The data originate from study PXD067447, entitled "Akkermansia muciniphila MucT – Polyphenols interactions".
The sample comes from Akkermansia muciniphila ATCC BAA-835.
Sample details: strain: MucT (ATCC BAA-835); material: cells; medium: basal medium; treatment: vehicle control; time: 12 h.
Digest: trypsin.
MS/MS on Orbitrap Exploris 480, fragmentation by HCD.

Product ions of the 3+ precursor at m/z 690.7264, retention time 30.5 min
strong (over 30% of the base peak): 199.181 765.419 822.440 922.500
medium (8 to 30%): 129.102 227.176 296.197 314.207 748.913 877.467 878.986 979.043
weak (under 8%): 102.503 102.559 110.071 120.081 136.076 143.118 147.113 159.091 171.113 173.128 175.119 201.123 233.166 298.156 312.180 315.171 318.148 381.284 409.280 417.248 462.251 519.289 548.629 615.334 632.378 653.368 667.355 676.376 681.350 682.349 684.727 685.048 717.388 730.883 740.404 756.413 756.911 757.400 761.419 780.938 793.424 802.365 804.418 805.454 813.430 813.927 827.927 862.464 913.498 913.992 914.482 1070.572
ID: LLSINPVSREVTELSKER
How sure: 99%
Mods: none
Error: +4.5 ppm
Intensity explained: 68%
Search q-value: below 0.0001
Taxon: Akkermansia muciniphila
Peak labels:
ion	m/z
y_16^2+	922.500
y_13^2+	765.419
y_14^2+	822.440
a_2	199.181
y_15^2+	878.986
b_2	227.176
y_17^2+	979.043
b_3	314.207
b_3-H2O	296.197
y_16-NH3^2+	913.992
internal LS-CO	173.128
y_14-NH3^2+	813.927
y_1	175.119
y_7	862.464
internal LS	201.123
y_11^2+	667.355
y_5	632.378
y_13-NH3^2+	756.911
y_16-H2O^2+	913.498
y_14-H2O^2+	813.430
p-NH3^3+	685.048
y_4	519.289
y_6	761.419
y_16^3+	615.334
p-H2O^3+	684.727
b_4-H2O	409.280
y_13-H2O^2+	756.413